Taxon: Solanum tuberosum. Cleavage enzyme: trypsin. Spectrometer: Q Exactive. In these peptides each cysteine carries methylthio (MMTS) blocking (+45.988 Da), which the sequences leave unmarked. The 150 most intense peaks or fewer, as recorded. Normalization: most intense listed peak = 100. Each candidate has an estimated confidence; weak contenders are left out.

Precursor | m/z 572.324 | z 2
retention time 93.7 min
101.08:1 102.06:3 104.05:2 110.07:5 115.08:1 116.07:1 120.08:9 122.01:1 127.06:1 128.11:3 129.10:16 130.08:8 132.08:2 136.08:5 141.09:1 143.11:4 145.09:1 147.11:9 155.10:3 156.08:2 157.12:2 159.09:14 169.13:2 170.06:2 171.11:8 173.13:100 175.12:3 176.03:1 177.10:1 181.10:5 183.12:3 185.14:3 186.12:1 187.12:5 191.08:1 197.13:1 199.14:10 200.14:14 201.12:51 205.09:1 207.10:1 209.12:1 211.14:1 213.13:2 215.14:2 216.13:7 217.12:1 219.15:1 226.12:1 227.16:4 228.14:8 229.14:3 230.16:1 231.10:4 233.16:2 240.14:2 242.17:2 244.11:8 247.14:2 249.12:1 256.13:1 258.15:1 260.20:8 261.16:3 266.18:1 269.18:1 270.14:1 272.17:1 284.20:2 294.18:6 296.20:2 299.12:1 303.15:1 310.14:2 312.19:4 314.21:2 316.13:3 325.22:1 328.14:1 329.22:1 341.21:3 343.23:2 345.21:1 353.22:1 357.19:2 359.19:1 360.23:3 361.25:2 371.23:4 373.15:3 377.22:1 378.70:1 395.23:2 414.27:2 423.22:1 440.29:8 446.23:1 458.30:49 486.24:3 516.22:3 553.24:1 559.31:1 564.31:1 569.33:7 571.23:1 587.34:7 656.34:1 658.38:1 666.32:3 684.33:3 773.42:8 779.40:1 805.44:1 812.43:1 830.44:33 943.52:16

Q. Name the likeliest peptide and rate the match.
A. {"SLLGWEPTIK": "firm"}

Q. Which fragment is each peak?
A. a2 at 173.13, b2 at 201.12, y4 at 458.30, y7 at 830.44, y1-18 at 129.10, y8 at 943.52, immonium W at 159.09, y1 at 147.11, y4-18 at 440.29, y6 at 773.42, y2 at 260.20, y5-18 at 569.33, y5 at 587.34, PTI-18 internal at 294.18, b4 at 371.23, PTI internal at 312.19, GWE internal at 373.15, LGWE internal at 486.24, WE internal at 316.13, immonium E at 102.06, y3 at 361.25, LGW internal at 357.19, LLG internal at 284.20, b3 at 314.21, y3-18 at 343.23, TI internal at 215.14, b3-18 at 296.20, y6-17^2 at 378.70, TI-18 internal at 197.13, y7-18 at 812.43, b4-18 at 353.22

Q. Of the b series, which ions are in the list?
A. b2, b3 and b4.